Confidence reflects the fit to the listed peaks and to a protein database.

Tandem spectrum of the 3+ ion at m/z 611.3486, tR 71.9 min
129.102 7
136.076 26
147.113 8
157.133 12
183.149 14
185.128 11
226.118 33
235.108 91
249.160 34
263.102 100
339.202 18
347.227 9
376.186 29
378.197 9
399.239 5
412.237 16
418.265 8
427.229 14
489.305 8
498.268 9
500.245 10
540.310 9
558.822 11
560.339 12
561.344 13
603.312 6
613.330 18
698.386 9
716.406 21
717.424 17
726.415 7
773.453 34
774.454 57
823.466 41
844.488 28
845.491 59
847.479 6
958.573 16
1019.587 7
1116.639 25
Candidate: YLTPQLPPVPIISEHK
Conf.: very strong
PTMs: none; Molecular formula: C87H138N20O23; Calculated monoisotopic mass: 1831.0244 Da; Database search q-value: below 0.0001; Source protein: Krueppel-like factor 5 (Klf5, Q9Z0Z7); Residues: 84-99; Taxon: Mus musculus; Precursor neutral mass: 1831.024 Da
What each peak is: 129.102 y1-H2O | 136.076 immonium Y | 147.113 y1 | 249.160 a2 | 339.202 internal PQL | 412.237 y7 2+ | 500.245 y4 | 558.822 y10 2+ | 603.312 b5 | 613.330 y5 | 698.386 b6-H2O | 726.415 y6 | 823.466 y7 | 1019.587 y9 | 1116.639 y10
Further peaks fit a co-eluting peptide: DFLAGGVAAAISK [z=2] - 263.102 b2 | 347.227 y3 | 376.186 b3 | 418.265 y4 | 489.305 y5 | 560.339 y6 | 773.453 y9 | 844.488 y10

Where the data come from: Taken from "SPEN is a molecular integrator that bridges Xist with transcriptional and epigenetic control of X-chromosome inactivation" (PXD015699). The sample was taken from Mus musculus. Sample details: material: nuclear extract; extract: GFP-trap immunoprecipitate. Proteolytic enzyme: trypsin. Spectra from Q Exactive HF-X, fragmentation method HCD.